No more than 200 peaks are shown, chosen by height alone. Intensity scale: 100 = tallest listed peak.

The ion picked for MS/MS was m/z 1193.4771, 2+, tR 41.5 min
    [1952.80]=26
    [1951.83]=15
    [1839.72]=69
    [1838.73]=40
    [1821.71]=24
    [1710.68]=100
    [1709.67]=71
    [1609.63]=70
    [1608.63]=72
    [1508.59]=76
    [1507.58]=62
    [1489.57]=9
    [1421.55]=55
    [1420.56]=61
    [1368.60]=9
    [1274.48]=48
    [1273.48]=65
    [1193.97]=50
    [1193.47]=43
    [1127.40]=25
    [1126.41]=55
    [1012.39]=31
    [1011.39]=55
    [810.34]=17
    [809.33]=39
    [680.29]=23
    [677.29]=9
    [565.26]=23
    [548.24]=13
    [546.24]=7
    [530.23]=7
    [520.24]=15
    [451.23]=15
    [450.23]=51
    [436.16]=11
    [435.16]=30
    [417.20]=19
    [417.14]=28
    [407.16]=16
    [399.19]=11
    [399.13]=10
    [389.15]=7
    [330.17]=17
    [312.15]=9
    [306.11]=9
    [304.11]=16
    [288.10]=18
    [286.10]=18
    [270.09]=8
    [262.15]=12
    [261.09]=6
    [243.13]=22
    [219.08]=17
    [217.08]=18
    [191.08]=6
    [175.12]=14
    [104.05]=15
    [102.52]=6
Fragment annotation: y1 +R 175.12; y2 +S 262.15; y4 +ST 450.23; y5 +D 565.26; y6 +D 680.29; y7 +E 809.33; y9 +SD 1011.39; y10 +D 1126.41; y11 +F 1273.48; y12 +F 1420.56; y13 +S 1507.58; y14 +T 1608.63; y15 +T 1709.67; y16 +E 1838.73; b2 +MS 219.08; b3 +S 306.11; b4 +E 435.16; b5 +L 548.24; b6 +E 677.29; b16 1821.71; y13-H2O 1489.57; b3-H2O 288.10; b4-H2O 417.14; b5-H2O 530.23; a2 191.08; a4 407.16; a5 520.24; int SE 217.08; int EL 243.13; int SSE-H2O 286.10; int SSE 304.11; int SEL-H2O 312.15; int SEL 330.17; int SSEL 417.20; imm. M 104.05; b4 isotope 436.16; y4 isotope 451.23; y7 isotope 810.34; y9 isotope 1012.39; y11 isotope 1274.48; y13 isotope 1508.59; y14 isotope 1609.63; y15 isotope 1710.68
Peptide candidates:
1. MSSELETTSFFDSDEDDSTSR	0.99
PTMs: none
Formula: C96H144N24O45S
Calculated monoisotopic mass: 2384.9438 Da
Mass error: -1.7 ppm
Cleavages seen: 17 of 20
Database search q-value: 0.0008
Taxon: Homo sapiens
Precursor neutral mass: 2384.940 Da
Cleavage: one end was not made by the enzyme
Order not fixed by the main ion series: M1-S2, S13-D14, S18-T19

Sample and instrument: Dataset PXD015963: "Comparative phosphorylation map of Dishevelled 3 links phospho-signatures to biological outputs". Organism: Homo sapiens. Proteins were proteolysed with trypsin. Which instrument and fragmentation? LTQ Orbitrap Elite and HCD.